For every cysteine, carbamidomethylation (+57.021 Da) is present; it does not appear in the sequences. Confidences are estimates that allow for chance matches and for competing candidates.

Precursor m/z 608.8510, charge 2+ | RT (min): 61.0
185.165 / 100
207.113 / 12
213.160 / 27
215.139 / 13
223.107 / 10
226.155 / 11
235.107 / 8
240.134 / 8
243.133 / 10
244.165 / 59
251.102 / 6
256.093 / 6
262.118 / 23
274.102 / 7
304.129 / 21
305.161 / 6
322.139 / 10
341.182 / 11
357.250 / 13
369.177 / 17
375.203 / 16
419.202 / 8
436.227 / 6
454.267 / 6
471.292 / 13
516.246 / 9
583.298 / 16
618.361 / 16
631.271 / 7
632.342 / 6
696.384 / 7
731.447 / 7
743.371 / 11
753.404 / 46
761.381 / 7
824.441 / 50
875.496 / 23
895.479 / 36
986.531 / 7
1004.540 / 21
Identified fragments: 244.165 [y2 +PK]; 357.250 [y3 +L]; 471.292 [y4 +N]; 618.361 [y5 +F]; 731.447 [y6 +L]; 875.496 [y8 +GS]; 1004.540 [y9 +E]; 213.160 [b2 +VL]; 226.155 [y2-H2O]; 454.267 [y4-NH3]; 986.531 [y9-H2O]; 185.165 [a2]; 215.139 [int(LE-CO)]; 243.133 [int(LE)]; 256.093 [int(EGS-H2O)]; 262.118 [int(FN)]; 274.102 [int(EGS)]; 375.203 [int(LFN)]
Possible identities:
1. VLEGSLFNLPK - 99%
Precursor mass error: +0.9 ppm
Cleavages seen: 7 of 10
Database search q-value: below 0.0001
Taxon: Leishmania mexicana
Measured neutral mass: 1215.687 Da

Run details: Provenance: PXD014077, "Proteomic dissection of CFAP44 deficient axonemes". Material from Leishmania mexicana MHOM/GT/2001/U1103 was analysed. Promastigotes extracted with 1% octylglucoside, then 1M NaCl; flagellar skeletons purified by sucrose gradient centrifugation; FASP tryptic digestion; LC-MS/MS on Q Exactive; label-free quantitation (SINQ). The sample: strain: MHOM/GT/2001/U1103 Cas9 T7; material: flagellar skeletons (axonemes) of promastigotes; genotype: parental (Cas9 T7); extract: detergent- and salt-insoluble flagellar skeleton fraction. The digesting enzyme was trypsin. The instrument was Q Exactive, and the fragmentation method was HCD.